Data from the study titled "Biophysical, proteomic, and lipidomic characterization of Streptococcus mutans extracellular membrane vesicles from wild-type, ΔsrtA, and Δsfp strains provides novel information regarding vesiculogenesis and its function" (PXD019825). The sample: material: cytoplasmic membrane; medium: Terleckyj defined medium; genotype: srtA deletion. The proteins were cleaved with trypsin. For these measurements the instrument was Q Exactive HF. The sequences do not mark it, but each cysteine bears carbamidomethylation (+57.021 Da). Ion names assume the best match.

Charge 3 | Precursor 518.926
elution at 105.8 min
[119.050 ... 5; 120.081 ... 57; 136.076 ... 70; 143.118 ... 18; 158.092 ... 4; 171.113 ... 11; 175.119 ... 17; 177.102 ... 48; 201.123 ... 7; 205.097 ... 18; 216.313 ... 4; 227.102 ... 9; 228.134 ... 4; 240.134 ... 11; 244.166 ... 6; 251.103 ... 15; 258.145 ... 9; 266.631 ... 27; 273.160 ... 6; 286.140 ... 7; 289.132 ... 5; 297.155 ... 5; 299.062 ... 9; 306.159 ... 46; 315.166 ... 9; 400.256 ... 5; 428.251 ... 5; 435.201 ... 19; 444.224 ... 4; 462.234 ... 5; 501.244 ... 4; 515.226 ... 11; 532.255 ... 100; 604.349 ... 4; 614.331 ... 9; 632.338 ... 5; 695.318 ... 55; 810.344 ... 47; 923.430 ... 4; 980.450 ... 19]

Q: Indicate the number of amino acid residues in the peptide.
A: Residue count: 14.

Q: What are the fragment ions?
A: y4 at 532.255, immonium Y at 136.076, immonium F at 120.081, y5 at 695.318, a2 at 177.102, y6 at 810.344, y2 at 306.159, y4++ at 266.631, y8 at 980.450, y3 at 435.201, b2 at 205.097, int GL-CO at 143.118, y1 at 175.119, int GL at 171.113, y4-NH3 at 515.226, int LSG-H2O at 240.134, int LSG at 258.145, b7-H2O at 614.331, int PE at 227.102, int SGLG at 315.166, int GID at 286.140, int LS at 201.123, y2-NH3 at 289.132, b7 at 632.338, b5 at 462.234, b5-H2O at 444.224, a7 at 604.349, y1-NH3 at 158.092, y7 at 923.430, int GLG at 228.134

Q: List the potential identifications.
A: GFLSGLGIDYPEMR
Conf.: very strong
Competing matches: none in contention

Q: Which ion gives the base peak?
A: m/z 532.255 corresponds to y4, i.e. the last 4 residues (PEMR), charge 1+.